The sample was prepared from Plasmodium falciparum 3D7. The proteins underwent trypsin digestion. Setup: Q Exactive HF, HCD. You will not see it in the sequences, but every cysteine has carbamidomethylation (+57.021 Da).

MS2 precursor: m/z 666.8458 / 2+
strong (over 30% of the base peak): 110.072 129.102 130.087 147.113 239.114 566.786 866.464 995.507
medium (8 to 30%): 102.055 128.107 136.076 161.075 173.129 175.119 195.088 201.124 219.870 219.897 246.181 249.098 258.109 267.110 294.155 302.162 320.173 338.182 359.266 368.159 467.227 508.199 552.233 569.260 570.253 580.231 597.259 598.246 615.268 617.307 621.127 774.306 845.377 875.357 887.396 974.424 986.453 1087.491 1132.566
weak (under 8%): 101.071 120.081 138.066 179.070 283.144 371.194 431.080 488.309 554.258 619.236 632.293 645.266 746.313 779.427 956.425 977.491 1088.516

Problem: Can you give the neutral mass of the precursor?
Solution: From (m/z − 1.00728) × 2 we get 1331.677 Da.

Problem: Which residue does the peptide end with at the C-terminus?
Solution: It is lysine (K).

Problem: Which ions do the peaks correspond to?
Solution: y1 = 147.113, y2 = 246.181, y3 = 359.266, y4 = 488.309, y6 = 779.427, y7 = 866.464, y8 = 995.507, y9 = 1132.566, y9++ = 566.786, y10++ = 617.307, b2 = 201.124, b3 = 338.182, b4 = 467.227, b5 = 554.258, b7 = 845.377, b8 = 974.424, y1-H2O = 129.102, y1-NH3 = 130.087, y8-H2O = 977.491, b3-H2O = 320.173, a2 = 173.129, int TH = 239.114, int HE-H2O = 249.098, int QE = 258.109, int HE = 267.110, int THE = 368.159, int QEL = 371.194, immonium Q = 101.071, immonium E = 102.055, immonium H = 110.072, immonium Y = 136.076

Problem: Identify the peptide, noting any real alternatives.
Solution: VTHESYQELVK
Chance of being right: 99%

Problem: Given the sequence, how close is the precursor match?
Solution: We calculate m/z 666.8433, so the error is +3.7 ppm.

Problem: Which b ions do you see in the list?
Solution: b2, b3, b4, b5, b7 and b8.

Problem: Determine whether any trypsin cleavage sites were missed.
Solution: None were missed.